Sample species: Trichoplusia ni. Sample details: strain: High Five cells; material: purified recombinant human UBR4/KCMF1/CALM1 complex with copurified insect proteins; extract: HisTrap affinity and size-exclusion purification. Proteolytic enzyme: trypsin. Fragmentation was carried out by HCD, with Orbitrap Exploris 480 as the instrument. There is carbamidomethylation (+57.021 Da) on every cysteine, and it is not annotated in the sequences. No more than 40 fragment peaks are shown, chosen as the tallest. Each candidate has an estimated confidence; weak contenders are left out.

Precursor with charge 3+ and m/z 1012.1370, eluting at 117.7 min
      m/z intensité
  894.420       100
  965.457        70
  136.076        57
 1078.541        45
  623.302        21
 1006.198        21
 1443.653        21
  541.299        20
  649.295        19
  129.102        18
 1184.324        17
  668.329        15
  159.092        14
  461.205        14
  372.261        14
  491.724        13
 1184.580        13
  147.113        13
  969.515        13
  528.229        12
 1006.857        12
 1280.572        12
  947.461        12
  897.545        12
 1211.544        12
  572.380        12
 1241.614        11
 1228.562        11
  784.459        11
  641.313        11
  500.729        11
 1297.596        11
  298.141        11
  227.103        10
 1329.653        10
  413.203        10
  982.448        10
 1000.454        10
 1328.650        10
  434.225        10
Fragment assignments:
147.11  y1
434.23  y4
668.33  y6
894.42  y8
965.46  y9
1078.54  y10
1241.61  y11
1328.65  y12
1443.65  y13
528.23  b4
1000.45  b9
500.73  b9^2
1228.56  b11
129.10  y1-H2O
947.46  y9-H2O
982.45  b9-H2O
491.72  b9-H2O^2
1211.54  b11-NH3
1297.60  b12-H2O
649.30  b12-H2O^2
227.10  internal PE
298.14  internal APE
461.21  internal APEY
136.08  Imm-Y
1329.65  y12 isotope
Proposed sequence: QHFDGTLNSVESYLDSYLAPEYAAESK
Confidence in the match: 90%
Alternative assignments: none found
Molecular formula: C135H196N32O48
Calculated monoisotopic mass: 3033.3880 Da
Mass error: +0.4 ppm
Bonds covered: 12 of 26
Species: Trichoplusia ni